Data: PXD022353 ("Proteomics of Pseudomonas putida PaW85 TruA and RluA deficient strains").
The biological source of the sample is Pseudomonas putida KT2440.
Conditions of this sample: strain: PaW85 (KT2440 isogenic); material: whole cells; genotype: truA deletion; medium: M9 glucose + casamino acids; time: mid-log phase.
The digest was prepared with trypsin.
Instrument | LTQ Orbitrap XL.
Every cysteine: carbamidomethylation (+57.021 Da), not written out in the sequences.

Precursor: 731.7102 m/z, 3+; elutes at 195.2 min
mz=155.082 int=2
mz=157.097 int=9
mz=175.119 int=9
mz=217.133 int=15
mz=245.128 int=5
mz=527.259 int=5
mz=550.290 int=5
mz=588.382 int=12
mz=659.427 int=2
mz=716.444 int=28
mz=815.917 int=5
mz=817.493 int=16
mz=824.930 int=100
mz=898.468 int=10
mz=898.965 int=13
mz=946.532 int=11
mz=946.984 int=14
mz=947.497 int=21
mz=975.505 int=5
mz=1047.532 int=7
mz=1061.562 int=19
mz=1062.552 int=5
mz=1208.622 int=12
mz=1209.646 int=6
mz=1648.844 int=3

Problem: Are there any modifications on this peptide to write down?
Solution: Negative.

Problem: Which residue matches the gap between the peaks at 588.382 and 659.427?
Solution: For a gap of 71.045, the match is alanine (A), with residue mass 71.037.

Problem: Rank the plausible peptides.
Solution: VGSGPFPTELFDETGATLAKR (confident, 99%)

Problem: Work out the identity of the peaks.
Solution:
155.082,int. GP
157.097,b2+
175.119,y1+
217.133,int. PF-CO
245.128,int. PF
527.259,b6-H2O+
588.382,y5+
659.427,y6+
716.444,y7+
815.917,y15-H2O++
817.493,y8+
824.930,y15++
898.468,y16++
898.965,y16++ isotope
946.532,y9+
946.984,y17++
975.505,y18++
1047.532,y20++
1061.562,y10+
1208.622,y11+
1648.844,y15+

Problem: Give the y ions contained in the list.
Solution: y1, y5, y6, y7, y8, y9, y10, y11, y15, y16, y17, y18 and y20.

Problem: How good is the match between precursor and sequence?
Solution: Since the calculated m/z is 731.7111, the error works out to -1.2 ppm.

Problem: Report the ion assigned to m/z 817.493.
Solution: At m/z 817.493 the ion is y8+, which denotes the last 8 residues (TGATLAKR), charge 1+.

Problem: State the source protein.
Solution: Adenylosuccinate synthetase (purA, Q88DD8), residues 274 to 294.